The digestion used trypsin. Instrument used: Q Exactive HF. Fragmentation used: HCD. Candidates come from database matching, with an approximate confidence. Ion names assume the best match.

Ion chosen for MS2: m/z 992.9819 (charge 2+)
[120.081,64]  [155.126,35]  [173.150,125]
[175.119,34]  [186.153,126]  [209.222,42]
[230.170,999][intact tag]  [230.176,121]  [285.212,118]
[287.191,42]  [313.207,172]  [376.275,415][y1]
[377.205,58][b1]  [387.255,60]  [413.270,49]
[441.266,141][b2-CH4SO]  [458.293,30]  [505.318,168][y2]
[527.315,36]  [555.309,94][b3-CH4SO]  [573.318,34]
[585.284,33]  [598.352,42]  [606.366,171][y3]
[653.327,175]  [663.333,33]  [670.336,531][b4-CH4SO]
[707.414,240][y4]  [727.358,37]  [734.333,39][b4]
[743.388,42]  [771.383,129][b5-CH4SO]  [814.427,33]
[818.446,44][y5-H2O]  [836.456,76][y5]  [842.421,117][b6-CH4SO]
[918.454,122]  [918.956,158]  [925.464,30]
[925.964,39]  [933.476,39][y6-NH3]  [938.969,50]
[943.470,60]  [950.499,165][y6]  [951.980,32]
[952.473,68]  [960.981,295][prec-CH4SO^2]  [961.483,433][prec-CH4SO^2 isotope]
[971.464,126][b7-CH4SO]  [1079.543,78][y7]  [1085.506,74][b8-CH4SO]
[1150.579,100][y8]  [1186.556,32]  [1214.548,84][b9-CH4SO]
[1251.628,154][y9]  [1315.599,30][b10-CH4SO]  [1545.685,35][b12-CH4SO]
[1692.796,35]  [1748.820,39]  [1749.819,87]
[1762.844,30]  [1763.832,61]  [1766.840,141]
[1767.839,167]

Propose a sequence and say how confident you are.
[TMT6plex]-M[Oxidation]QNDTAENETTEK[TMT6plex]
Estimated confidence: 99%
Next best: none